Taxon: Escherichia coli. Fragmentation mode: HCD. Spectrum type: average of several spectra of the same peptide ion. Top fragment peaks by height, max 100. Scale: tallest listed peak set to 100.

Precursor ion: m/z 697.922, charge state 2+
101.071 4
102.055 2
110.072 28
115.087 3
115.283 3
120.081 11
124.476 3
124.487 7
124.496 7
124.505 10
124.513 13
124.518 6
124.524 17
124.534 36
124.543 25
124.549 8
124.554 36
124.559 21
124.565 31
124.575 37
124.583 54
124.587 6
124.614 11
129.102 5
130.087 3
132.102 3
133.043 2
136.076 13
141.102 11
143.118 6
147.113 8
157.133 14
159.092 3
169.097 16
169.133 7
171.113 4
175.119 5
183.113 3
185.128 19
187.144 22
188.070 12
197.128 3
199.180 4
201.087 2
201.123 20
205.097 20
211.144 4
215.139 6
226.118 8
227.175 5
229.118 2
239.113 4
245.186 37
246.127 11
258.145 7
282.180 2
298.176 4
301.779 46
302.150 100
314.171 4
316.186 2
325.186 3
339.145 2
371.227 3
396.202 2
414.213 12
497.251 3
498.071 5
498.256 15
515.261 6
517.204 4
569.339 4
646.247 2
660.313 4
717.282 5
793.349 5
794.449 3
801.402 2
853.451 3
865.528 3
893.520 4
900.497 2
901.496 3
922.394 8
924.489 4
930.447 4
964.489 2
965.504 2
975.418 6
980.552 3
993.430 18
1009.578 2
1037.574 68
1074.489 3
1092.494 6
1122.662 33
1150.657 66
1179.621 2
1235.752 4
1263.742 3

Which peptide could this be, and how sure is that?
IAEVRPQVSGIIL
Assignment confidence: 99%

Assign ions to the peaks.
101.071 Imm-Q, 102.055 Imm-E, 132.102 y_1, 157.133 a_2, 185.128 b_2, 227.175 y_2-18, 245.186 y_2, 258.145 internal SGI, 314.171 b_3, 325.186 b_6-17^2, 371.227 internal SGII, 569.339 b_5, 794.449 b_7, 865.528 a_8, 893.520 b_8, 980.552 b_9, 1009.578 a_10, 1037.574 b_10, 1122.662 a_11, 1150.657 b_11, 1235.752 a_12, 1263.742 b_12